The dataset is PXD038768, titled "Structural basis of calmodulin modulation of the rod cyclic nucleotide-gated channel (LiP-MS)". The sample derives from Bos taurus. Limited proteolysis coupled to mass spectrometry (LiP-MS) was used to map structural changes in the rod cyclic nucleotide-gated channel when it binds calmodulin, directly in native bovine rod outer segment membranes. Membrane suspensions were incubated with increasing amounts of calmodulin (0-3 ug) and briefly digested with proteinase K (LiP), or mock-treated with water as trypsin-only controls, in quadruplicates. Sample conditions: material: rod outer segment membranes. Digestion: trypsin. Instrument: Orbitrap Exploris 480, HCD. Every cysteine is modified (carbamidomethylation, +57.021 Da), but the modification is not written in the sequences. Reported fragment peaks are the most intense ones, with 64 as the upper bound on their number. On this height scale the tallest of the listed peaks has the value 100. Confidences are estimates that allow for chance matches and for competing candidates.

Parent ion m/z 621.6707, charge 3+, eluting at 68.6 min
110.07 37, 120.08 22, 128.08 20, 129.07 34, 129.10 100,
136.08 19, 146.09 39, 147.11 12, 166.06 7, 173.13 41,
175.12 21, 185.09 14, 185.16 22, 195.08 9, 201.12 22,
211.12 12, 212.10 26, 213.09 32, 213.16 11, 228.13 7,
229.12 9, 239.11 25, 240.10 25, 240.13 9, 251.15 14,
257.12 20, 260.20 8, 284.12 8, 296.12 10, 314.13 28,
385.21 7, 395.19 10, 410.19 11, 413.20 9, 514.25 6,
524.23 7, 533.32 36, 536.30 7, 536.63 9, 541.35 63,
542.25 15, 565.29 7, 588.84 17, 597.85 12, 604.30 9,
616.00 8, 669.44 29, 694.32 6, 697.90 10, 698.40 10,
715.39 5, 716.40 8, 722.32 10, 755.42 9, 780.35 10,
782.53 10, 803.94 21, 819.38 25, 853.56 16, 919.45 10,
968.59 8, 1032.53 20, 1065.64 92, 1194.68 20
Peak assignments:
175.12,y1
541.35,y5
669.44,y6
782.53,y7
853.56,y8
968.59,y9
1065.64,y10
533.32,y10 2+
1194.68,y11
597.85,y11 2+
697.90,y13 2+
755.42,y14 2+
803.94,y15 2+
536.30,y15 3+
257.12,b2
588.84,y11-H2O 2+
239.11,b2-H2O
240.10,b2-NH3
780.35,b7-H2O
616.00,prec-NH3 3+
284.12,internal PDA
296.12,internal PDT-H2O
314.13,internal PDT
413.20,internal PDTV
542.25,internal PDTVE
536.63,y15 3+ 13C
698.40,y13 2+ 13C
Matches:
#1 QQPDTVEPDAIKPVGIR	99%
Modified residues: none
Formula: C81H135N23O27
Precursor mass error: +0.3 ppm
Intensity explained: 45%
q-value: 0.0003
From protein: Cadherin-2 (CDH2, P19534)
Protein positions: 791-807
Species: Bos taurus
Observed mass: 1861.990 Da
Peptide ends: one end was not made by the enzyme